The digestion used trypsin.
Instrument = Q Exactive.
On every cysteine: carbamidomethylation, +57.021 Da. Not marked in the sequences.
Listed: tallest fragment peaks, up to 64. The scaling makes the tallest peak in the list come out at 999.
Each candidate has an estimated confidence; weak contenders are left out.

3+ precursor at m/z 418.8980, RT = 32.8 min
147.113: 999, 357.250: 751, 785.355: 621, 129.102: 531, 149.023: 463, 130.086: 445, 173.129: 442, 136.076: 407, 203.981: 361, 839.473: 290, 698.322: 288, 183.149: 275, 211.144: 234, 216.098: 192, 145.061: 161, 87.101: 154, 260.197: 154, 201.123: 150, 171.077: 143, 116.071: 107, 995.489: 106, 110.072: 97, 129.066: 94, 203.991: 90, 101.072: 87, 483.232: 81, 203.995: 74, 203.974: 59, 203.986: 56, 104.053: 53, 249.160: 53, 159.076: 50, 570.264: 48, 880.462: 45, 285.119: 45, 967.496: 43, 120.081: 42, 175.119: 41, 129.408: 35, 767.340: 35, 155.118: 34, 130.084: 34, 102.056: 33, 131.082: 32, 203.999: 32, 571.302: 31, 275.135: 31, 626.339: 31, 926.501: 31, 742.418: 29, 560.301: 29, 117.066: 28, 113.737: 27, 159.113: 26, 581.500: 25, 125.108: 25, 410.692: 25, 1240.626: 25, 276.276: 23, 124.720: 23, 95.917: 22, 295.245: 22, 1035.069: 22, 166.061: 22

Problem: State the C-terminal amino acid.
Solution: K, that is, lysine.

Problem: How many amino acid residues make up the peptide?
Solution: Residues: 12.

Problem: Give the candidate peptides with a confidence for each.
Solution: ISGASPNRDPLK (confidence 99%)

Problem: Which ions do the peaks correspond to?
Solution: 129.10 is y(1)-H2O, 130.09 is y(1)-NH3, 147.11 is y(1), 173.13 is a(2), 201.12 is b(2), 216.10 is int SGA, 260.20 is y(2), 357.25 is y(3), 483.23 is int PNRD, 571.30 is y(11)++, 742.42 is y(6), 839.47 is y(7), 926.50 is y(8), 967.50 is a(10), 995.49 is b(10)

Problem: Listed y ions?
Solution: y1, y2, y3, y6, y7, y8 and y11.

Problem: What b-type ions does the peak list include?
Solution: b2 and b10.

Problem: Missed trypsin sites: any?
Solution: 1, located after R8.

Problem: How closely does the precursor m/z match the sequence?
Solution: The m/z should be 418.8982 in theory, so the error is -0.5 ppm.